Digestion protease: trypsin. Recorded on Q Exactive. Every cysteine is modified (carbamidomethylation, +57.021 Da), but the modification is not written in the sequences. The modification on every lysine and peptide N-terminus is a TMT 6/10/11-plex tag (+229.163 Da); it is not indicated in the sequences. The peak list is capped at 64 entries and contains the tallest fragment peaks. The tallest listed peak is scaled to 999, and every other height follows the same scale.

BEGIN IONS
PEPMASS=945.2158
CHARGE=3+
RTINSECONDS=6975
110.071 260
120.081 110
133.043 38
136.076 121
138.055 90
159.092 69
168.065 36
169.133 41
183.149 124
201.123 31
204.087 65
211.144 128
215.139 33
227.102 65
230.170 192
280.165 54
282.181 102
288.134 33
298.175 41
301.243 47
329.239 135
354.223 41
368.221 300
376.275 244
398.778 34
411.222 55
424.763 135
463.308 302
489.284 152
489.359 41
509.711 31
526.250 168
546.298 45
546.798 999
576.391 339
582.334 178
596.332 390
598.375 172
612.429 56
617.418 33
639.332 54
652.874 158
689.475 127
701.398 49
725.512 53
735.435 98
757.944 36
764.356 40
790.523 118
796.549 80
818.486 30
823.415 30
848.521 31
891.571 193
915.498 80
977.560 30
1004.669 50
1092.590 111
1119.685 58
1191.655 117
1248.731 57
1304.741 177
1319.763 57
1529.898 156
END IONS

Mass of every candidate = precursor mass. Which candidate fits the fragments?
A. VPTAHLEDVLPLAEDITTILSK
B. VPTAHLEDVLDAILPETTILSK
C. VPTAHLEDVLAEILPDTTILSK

A, peptide VPTAHLEDVLPLAEDITTILSK. Ion matches (b and y): 27 for A, 21 for B and 21 for C.

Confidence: 99%
Peak assignments: immonium H at 110.071, int. LP-CO at 183.149, int. LS at 201.123, int. LP at 211.144, int. IT at 215.139, whole tag at 230.170, int. PLA at 282.181, a1 at 301.243, b1 at 329.239, b5++ at 368.221, y1 at 376.275, int. PLAE at 411.222, b6++ at 424.763, y2 at 463.308, b7++ at 489.284, int. PLAED at 526.250, b8++ at 546.798, y3 at 576.391, b9++ at 596.332, b4 at 598.375, int. PLAEDI at 639.332, b10++ at 652.874, y4 at 689.475, b11++ at 701.398, b5 at 735.435, b12++ at 757.944, y5 at 790.523, b6 at 848.521, y6 at 891.571, b15++ at 915.498, b7 at 977.560, b8 at 1092.590, y8 at 1119.685, b9 at 1191.655, y9 at 1248.731, b10 at 1304.741, y10 at 1319.763, y12 at 1529.898